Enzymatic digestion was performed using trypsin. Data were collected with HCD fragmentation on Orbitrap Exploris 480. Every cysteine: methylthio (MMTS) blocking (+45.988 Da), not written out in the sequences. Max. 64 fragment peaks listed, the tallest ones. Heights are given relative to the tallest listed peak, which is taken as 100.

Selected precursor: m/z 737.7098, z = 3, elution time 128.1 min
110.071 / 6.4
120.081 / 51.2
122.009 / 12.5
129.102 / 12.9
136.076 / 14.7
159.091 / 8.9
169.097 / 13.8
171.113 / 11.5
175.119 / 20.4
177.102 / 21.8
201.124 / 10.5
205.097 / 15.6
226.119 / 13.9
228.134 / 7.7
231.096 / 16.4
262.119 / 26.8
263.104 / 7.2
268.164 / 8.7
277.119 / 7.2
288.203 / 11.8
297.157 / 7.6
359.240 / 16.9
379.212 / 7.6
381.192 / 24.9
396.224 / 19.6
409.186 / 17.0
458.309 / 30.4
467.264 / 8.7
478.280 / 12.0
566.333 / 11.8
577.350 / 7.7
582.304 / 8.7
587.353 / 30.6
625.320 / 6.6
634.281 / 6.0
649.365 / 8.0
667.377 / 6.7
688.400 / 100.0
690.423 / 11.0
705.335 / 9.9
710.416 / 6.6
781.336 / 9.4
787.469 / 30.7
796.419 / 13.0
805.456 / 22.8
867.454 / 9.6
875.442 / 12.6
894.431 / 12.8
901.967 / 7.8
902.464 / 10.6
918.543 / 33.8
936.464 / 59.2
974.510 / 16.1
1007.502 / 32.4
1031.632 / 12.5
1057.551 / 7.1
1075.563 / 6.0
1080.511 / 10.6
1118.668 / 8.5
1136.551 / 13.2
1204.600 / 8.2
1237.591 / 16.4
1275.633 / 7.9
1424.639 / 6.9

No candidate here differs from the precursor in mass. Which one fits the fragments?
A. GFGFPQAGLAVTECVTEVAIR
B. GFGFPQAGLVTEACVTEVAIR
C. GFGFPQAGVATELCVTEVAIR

B (GFGFPQAGLVTEACVTEVAIR). Matching b and y ions: 16 for A, 22 for B and 15 for C.

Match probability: 0.90
Annotation:
175.119	y1
288.203	y2
359.240	y3
458.309	y4
587.353	y5
688.400	y6
787.469	y7
936.464	y8
1007.502	y9
1136.551	y10
1237.591	y11
901.967	y17++
205.097	b2
262.119	b3
409.186	b4
705.335	b7
875.442	b9
974.510	b10
1075.563	b11
1204.600	b12
1275.633	b13
1424.639	b14
1057.551	b11-H2O
177.102	a2
381.192	a4
171.113	internal GL
201.124	internal VT
226.119	internal PQ
231.096	internal TE
297.157	internal PQA
467.264	internal PQAGL
566.333	internal PQAGLV
120.081	imm F
902.464	y17++ M+1